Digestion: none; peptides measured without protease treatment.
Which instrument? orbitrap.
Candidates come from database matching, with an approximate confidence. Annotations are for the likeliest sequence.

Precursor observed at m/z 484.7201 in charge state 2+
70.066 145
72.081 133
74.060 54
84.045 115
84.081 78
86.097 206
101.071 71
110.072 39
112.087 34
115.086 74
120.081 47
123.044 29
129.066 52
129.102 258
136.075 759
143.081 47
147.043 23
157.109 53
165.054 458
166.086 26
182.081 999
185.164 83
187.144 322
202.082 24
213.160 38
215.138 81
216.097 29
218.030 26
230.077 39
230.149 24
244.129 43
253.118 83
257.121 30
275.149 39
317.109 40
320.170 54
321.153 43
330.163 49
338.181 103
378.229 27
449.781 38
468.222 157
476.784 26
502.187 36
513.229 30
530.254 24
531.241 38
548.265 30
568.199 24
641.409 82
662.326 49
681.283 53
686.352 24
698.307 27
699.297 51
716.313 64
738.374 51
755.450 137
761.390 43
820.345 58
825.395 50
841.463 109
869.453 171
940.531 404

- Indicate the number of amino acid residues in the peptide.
  Number of residues: 9.

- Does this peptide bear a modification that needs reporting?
  No, there is none to report.

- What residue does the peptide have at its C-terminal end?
  Tyrosine (Y).

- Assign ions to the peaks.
  182.081 y1 | 253.118 y2 | 215.138 b2 | 330.163 b3 | 531.241 b5 | 716.313 b7 | 513.229 b5-H2O | 698.307 b7-H2O | 699.297 b7-NH3 | 74.060 a1 | 187.144 a2 | 129.066 internal GA | 202.082 internal NS | 216.097 internal SQ | 230.077 internal DN | 317.109 internal DNS | 84.045 immonium Q-NH3 | 86.097 immonium L/I | 101.071 immonium Q | 136.075 immonium Y

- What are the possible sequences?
  TIDNSQGAY
P(correct): 99%
Runners-up: none in contention

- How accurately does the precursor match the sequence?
  The m/z should be 484.7196 in theory, so the error is +1.0 ppm.

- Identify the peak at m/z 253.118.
  The peak at m/z 253.118 is the ion y2, which here means the last 2 residues (AY), charge 1+.